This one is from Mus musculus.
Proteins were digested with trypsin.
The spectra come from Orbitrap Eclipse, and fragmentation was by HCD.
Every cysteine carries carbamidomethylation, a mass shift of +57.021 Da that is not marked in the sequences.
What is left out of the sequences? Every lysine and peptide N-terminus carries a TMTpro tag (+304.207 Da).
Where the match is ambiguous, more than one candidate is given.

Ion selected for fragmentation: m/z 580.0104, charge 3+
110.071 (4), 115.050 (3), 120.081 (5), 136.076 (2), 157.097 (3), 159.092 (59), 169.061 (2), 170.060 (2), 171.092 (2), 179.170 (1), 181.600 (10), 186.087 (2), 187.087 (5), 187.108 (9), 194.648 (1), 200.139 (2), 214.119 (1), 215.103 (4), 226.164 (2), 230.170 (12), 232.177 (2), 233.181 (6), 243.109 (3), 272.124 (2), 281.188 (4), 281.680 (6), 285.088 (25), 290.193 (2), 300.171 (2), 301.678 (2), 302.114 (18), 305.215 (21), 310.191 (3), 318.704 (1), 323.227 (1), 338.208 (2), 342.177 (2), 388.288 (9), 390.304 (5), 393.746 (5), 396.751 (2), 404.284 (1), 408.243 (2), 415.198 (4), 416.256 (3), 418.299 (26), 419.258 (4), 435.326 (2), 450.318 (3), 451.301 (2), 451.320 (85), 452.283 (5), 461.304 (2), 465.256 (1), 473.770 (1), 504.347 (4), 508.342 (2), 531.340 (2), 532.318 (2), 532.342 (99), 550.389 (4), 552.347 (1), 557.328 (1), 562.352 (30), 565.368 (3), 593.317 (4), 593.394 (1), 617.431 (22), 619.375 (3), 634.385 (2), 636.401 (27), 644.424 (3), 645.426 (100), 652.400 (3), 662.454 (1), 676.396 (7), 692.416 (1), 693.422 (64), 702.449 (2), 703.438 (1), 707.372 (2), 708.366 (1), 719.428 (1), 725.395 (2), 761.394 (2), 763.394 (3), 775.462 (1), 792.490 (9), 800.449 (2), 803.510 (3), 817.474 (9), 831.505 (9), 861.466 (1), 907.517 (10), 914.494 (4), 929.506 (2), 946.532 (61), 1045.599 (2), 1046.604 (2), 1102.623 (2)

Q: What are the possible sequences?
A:
#1 LNIWDVGGQK - confident

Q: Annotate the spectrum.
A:
b3	645.426
b2	532.342
y1	451.320
y4	693.422
b5	946.532
imm(W)	159.092
y2-NH3	562.352
y3	636.401
b1	418.299
a3	617.431
intact tag	305.215
internal WD	302.114
y6	907.517
y5	792.490
internal DV-CO	187.108
b4	831.505
y4-NH3	676.396
y2-NH3(2+)	281.680
a1	390.304
a2	504.347
internal IWD	415.198
internal DV	215.103
y3-NH3(2+)	310.191
y3-NH3	619.375
internal GG	115.050
internal GGQ	243.109
a4	803.510
internal VG	157.097
b6+i	1046.604
b5-NH3	929.506
b6	1045.599
internal GQ	186.087
y2(2+)	290.193
b7	1102.623
internal DVG	272.124
y1(2+)	226.164
internal IW	300.171
y5(2+)	396.751
internal VGGQ	342.177
y5-NH3	775.462
y3(2+)	318.704
internal VGG	214.119

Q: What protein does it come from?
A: ADP-ribosylation factor-like protein 2 (Arl2, Q9D0J4), residues 62 to 71.

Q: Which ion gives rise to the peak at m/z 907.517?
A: m/z 907.517 represents y6, namely the last 6 residues (DVGGQK), charge 1+.

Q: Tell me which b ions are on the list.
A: b1, b2, b3, b4, b5, b6 and b7.